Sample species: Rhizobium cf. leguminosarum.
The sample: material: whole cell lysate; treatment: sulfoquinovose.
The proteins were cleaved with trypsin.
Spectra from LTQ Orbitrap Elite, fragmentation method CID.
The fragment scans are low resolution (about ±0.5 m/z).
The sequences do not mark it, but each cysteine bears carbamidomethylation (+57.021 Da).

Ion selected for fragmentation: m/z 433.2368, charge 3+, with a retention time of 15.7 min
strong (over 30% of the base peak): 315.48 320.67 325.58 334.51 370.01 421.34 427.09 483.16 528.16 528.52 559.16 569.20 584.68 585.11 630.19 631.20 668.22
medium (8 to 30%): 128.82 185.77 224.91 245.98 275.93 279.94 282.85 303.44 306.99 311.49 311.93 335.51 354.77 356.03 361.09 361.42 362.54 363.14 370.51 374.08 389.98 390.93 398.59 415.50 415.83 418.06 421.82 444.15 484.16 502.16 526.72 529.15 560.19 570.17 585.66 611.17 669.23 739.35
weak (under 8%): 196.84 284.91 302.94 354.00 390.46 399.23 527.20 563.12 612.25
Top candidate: KPAANSVAGQQAR, 99%
PTMs: none | Calculated monoisotopic mass: 1296.6898 Da | Precursor error: -1.0 ppm | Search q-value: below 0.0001 | Neutral mass: 1296.689 Da | Order taken from the database: P2-S6, A12-R13
Peaks accounted for: 245.98 [y2]; 284.91 [b6++]; 315.48 [y6++]; 334.51 [b7++]; 370.01 [b8++]; 374.08 [y3]; 398.59 [b9++]; 427.09 [precursor-H2O+++]; 502.16 [y4]; 526.72 [b11++]; 559.16 [y5]; 560.19 [y5 M+1]; 569.20 [b6]; 570.17 [b6 M+1]; 585.11 [y12++]; 630.19 [y6]; 631.20 [y6 M+1]; 668.22 [b7]; 669.23 [b7 M+1]; 739.35 [b8]